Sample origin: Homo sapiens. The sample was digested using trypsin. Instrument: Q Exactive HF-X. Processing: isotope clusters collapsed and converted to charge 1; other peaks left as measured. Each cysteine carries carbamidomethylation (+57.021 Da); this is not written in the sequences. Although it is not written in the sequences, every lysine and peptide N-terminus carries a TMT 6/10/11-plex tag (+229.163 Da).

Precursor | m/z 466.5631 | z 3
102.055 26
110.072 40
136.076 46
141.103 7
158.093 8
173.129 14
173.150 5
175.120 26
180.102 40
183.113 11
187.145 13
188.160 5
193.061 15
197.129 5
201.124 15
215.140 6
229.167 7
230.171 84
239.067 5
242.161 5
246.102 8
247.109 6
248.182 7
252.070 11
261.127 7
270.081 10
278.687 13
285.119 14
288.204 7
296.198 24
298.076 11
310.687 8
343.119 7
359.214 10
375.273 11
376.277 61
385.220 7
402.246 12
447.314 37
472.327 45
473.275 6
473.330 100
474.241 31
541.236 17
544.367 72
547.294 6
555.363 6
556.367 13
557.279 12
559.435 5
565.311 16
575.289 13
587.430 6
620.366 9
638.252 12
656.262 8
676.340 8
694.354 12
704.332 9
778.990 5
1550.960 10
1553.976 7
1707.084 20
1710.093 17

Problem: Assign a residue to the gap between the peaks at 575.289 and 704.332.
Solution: The separation is 129.043, consistent with glutamate (E) at residue mass 129.043.

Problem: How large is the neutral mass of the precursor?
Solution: The neutral mass is 1396.667 Da, from (m/z − 1.00728) × 3.

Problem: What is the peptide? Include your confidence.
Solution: EDTEEYNLR, 99%

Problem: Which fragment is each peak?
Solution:
- 102.055: immonium E
- 136.076: immonium Y
- 158.093: y1-NH3
- 175.120: y1
- 230.171: tag ion
- 288.204: y2
- 359.214: b1
- 385.220: y3-NH3
- 402.246: y3
- 474.241: b2
- 547.294: a3
- 557.279: b3-H2O
- 565.311: y4
- 575.289: b3
- 676.340: y5-H2O
- 694.354: y5
- 704.332: b4

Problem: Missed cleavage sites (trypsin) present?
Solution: Zero.

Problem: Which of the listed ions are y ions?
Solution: y1, y2, y3, y4 and y5.